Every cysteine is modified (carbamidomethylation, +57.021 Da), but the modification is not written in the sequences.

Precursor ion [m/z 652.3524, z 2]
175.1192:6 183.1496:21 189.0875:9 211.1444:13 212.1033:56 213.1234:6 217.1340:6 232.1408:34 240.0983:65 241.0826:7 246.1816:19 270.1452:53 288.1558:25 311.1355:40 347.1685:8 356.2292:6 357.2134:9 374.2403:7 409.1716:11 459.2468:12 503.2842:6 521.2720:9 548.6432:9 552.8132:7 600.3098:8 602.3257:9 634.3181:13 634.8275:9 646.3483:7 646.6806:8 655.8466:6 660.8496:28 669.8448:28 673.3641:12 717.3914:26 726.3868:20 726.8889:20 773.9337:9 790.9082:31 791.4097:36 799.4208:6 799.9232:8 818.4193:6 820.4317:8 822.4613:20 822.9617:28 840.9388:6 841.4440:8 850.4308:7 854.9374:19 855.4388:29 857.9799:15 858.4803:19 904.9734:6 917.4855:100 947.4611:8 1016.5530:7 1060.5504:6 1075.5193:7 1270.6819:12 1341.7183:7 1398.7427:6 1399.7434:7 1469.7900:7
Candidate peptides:
1. TSVVPFAALADGR, probability 99%
PTMs: none
Share of listed intensity explained: 27%
Backbone bonds with an ion: 9 of 12
Protein match: NnrU domain-containing protein (CHLRE_19g750247v5, A0A2K3CNC7)
Taxon: Chlamydomonas reinhardtii
Neutral mass: 1302.690 Da
Residues the ladder does not order: T1-S2, A8-A10
Fragment assignments: 175.1192 (y1); 189.0875 (b2); 232.1408 (y2); 270.1452 (b3-H2O); 288.1558 (b3); 347.1685 (y3); 459.2468 (y9 2+); 602.3257 (y6); 673.3641 (y7); 820.4317 (y8); 917.4855 (y9); 1016.5530 (y10)

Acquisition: Sample species: Chlamydomonas reinhardtii. Digestion protease: trypsin. MS instrument: Orbitrap Exploris 480.